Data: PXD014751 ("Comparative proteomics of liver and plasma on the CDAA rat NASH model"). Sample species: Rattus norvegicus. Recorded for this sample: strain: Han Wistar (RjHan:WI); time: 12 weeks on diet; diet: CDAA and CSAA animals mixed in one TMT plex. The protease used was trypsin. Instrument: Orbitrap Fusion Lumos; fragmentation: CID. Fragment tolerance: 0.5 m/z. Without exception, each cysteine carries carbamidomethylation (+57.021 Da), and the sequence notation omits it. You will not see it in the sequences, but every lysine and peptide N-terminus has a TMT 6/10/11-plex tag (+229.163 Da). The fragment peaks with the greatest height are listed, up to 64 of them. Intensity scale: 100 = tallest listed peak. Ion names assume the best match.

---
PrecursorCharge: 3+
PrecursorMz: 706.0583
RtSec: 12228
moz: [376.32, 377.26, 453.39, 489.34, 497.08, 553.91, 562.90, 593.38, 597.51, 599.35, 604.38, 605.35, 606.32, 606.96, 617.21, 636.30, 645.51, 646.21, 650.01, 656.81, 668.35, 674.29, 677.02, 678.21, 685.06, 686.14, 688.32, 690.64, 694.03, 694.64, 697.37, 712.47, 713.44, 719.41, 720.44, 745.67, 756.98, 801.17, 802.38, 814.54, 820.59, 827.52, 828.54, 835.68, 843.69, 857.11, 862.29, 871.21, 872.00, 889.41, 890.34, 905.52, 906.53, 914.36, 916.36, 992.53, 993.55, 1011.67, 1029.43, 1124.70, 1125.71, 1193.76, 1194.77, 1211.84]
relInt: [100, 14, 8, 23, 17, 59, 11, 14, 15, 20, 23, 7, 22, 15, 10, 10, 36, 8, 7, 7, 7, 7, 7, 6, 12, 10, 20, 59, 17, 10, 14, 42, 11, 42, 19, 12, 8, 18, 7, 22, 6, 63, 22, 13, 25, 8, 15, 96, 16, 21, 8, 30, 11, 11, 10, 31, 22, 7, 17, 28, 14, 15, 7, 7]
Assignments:
y1: 376.32
y1 13C: 377.26
y5++: 453.39
y2: 489.34
b9++: 562.90
b4: 599.35
y3: 604.38
y3 13C: 605.35
b10++: 606.32
y9++: 645.51
b11-H2O++: 690.64
y10-H2O++: 694.03
b5: 712.47
b5 13C: 713.44
y4: 719.41
y4 13C: 720.44
b12++: 756.98
b13++: 814.54
b6: 827.52
b6 13C: 828.54
b14++: 871.21
y5: 905.52
y5 13C: 906.53
y6: 992.53
y6 13C: 993.55
b8: 1011.67
b9: 1124.70
b9 13C: 1125.71
b10: 1211.84
Call: VAQAIDPSLSWDDIK
Confidence in the match: high, 99%
Elemental formula: C90[13C]8H156N20[15N]2O29
Theoretical neutral mass: 2115.1618 Da
Mass error: -4.1 ppm
Explained intensity: 64%
Cleavages seen: 10 of 14
From protein: 2-Hydroxyacid oxidase 1 (Hao1, B0BNF9)
Position in protein: 209-223
Protein's organism: Rattus norvegicus
Measured neutral mass: 2115.153 Da
Peptide ends: one end was not made by the enzyme
Order not fixed by the main ion series: V1-A4, P7-S8